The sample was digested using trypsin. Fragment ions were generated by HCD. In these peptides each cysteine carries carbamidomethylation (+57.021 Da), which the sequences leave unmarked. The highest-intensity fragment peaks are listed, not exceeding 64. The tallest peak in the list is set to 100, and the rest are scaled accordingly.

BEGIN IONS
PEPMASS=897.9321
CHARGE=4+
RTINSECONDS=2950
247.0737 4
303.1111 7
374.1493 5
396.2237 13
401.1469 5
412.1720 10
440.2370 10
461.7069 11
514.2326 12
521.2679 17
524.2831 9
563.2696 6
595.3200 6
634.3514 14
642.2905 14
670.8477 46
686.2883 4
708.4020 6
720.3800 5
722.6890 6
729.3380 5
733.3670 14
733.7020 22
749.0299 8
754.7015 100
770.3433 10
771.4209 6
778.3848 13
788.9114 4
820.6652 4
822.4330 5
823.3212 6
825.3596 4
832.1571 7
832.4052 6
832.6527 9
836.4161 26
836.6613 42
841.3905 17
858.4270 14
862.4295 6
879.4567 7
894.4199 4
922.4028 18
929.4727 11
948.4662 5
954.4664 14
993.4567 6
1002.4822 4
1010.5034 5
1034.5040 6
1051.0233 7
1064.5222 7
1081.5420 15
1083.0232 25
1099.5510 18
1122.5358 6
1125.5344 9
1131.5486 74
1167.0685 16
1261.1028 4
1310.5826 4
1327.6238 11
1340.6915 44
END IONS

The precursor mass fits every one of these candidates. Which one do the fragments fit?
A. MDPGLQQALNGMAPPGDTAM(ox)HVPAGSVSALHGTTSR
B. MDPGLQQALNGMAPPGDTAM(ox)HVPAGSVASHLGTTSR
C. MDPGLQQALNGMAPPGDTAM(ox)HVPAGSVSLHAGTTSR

B, MDPGLQQALNGMAPPGDTAM(ox)HVPAGSVASHLGTTSR. Matched b and y ions stand at 25 for A, 27 for B and 24 for C.

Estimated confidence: 99%
Fragment annotation: b2+ = 247.0737 | internal-NGM = 303.1111 | internal-NGMA = 374.1493 | internal-PGLQ = 396.2237 | b4+ = 401.1469 | b5+ = 514.2326 | y5+ = 521.2679 | internal-PGLQQ = 524.2831 | internal-PGLQQA = 595.3200 | y6+ = 634.3514 | b6+ = 642.2905 | y14++ = 670.8477 | y15++ = 720.3800 | y23+++ = 754.7015 | b7+ = 770.3433 | y7+ = 771.4209 | y24+++ = 778.3848 | y16++ = 788.9114 | y34++++ = 836.4161 | y34++++ 13C = 836.6613 | b8+ = 841.3905 | y8+ = 858.4270 | y17++ = 862.4295 | y9+ = 929.4727 | y19++ = 948.4662 | b9+ = 954.4664 | y21++ = 1034.5040 | y22-CH4SO++ = 1051.0233 | y22++ = 1083.0232 | y23-CH4SO++ = 1099.5510 | y23-H2O++ = 1122.5358 | b11+ = 1125.5344 | y23++ = 1131.5486 | y24++ = 1167.0685 | y26++ = 1261.1028 | b13-NH3+ = 1310.5826 | b13+ = 1327.6238 | y14+ = 1340.6915